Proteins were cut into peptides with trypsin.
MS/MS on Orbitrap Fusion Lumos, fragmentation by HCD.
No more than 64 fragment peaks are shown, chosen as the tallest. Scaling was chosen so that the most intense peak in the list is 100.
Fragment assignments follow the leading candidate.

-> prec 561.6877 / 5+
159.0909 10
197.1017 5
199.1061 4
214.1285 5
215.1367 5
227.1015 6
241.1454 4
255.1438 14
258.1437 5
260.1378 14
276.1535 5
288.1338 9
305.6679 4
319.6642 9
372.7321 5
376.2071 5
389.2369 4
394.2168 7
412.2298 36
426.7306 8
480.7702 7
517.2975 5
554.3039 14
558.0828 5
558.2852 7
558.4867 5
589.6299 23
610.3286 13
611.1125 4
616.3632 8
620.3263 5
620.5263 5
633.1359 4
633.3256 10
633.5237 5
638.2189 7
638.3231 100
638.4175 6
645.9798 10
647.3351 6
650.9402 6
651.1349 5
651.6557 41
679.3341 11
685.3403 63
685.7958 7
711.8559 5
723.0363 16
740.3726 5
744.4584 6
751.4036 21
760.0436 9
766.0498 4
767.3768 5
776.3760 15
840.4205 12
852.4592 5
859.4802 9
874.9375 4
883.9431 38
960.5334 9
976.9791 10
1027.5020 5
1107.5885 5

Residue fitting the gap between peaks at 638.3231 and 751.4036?
The two peaks differ by 113.0805; this matches leucine or isoleucine (L/I), residue mass 113.0841.

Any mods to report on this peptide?
No, none.

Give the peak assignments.
159.0909 immonium W, 197.1017 b(2)-NH3, 199.1061 internal PT, 214.1285 b(2), 215.1367 internal IT, 227.1015 internal PE, 255.1438 b(5)++, 258.1437 y(2)-H2O, 260.1378 internal TW-CO, 276.1535 y(2), 288.1338 internal TW, 319.6642 b(6)++, 372.7321 y(6)++, 376.2071 b(7)++, 389.2369 y(3), 394.2168 b(4)-H2O, 412.2298 b(4), 426.7306 b(8)++, 480.7702 y(8)++, 517.2975 y(4), 554.3039 y(9)++, 558.0828 precursor-H2O^5, 558.2852 precursor-NH3^5, 558.4867 precursor-NH3^5 M+1, 589.6299 y(15)+++, 610.3286 a(6), 616.3632 y(5), 638.3231 b(6), 647.3351 y(11)++, 651.6557 y(16)+++, 685.3403 y(17)+++, 711.8559 y(12)++, 723.0363 y(18)+++, 744.4584 y(6), 751.4036 b(7), 766.0498 y(19)+++, 767.3768 y(13)-H2O++, 776.3760 y(13)++, 840.4205 y(14)++, 852.4592 b(8), 859.4802 y(7), 874.9375 y(15)-H2O++, 883.9431 y(15)++, 960.5334 y(8), 976.9791 y(16)++, 1027.5020 y(17)++, 1107.5885 y(9)

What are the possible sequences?
GRPTPEITWSKEEGEFTDKVQIEK
Posterior probability: 99%

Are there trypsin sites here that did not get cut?
The missed-cleavage count is 2, with no cut after K11 and K19.

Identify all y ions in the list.
y2, y3, y4, y5, y6, y7, y8, y9, y11, y12, y13, y14, y15, y16, y17, y18 and y19.